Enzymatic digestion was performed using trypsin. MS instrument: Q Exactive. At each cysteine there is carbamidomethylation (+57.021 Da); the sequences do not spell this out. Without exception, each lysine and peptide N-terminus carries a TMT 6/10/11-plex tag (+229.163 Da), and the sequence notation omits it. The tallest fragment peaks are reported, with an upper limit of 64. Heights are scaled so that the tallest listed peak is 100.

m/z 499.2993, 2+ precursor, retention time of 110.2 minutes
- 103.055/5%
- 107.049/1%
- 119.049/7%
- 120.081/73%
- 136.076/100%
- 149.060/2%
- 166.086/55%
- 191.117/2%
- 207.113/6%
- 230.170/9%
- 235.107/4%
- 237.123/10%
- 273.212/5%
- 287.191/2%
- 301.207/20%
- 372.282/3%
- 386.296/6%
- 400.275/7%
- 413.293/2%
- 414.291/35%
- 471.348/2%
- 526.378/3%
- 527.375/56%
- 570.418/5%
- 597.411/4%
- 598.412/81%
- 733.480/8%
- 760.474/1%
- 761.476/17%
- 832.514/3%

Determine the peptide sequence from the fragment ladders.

Since the precursor at m/z 499.2993 has charge 2+, its neutral mass is 996.584 Da.

Here is the b series, read from the N-terminus and starting from a proton (1.007):
b1 301.207: +300.200 = A with the terminal +229.16
b2 414.291: +113.084 = L/I
b3 527.375: +113.084 = L/I
b4 598.412: +71.037 = A
b5 761.476: +163.064 = Y
b6 832.514: +71.038 = A
MH+ - H2O - last b ion: 147.07 = F

The match is ALLAYAF (calculated mass 996.585 Da). Telling L from I takes more than these masses.

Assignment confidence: 99%
Matched peaks: 120.081 (imm. F), 136.076 (imm. Y), 166.086 (y1), 207.113 (AY-CO internal), 230.170 (intact tag), 235.107 (AY internal), 237.123 (y2), 273.212 (a1), 301.207 (b1), 386.296 (a2), 414.291 (b2), 527.375 (b3), 570.418 (a4), 598.412 (b4), 733.480 (a5), 761.476 (b5), 832.514 (b6)